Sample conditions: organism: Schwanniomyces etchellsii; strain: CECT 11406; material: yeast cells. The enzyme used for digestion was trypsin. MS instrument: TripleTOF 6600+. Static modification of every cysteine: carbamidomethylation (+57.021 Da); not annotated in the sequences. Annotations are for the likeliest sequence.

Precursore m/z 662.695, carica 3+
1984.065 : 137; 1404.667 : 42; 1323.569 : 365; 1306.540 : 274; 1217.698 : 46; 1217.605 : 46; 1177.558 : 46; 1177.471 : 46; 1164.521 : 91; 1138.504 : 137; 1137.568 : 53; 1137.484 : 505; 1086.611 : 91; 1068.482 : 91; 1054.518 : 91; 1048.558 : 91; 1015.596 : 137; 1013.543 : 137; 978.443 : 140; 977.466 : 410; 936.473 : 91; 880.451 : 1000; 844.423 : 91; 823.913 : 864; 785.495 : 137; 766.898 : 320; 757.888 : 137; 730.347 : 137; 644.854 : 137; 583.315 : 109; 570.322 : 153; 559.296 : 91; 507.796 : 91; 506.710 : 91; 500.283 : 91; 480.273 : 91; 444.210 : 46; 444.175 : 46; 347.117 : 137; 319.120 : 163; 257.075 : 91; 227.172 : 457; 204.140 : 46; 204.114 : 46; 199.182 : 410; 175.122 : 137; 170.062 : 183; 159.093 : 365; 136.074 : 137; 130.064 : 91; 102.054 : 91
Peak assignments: y1 175.12, y7 785.50, y9 1015.60, y10 1086.61, y12++ 644.85, y14++ 766.90, y15++ 823.91, y16++ 880.45, b2 227.17, y14-H2O++ 757.89, b10-H2O 1054.52, a2 199.18, Imm-E 102.05
Suggested sequence: LLLNEDAMATEKLAQGIR
P(correct): 0.90
Share of listed intensity explained: 44%
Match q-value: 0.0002
Precursor neutral mass: 1985.063 Da
Stretches of unproven order: E5-D6, A7-M8, T10-E11, K12-I17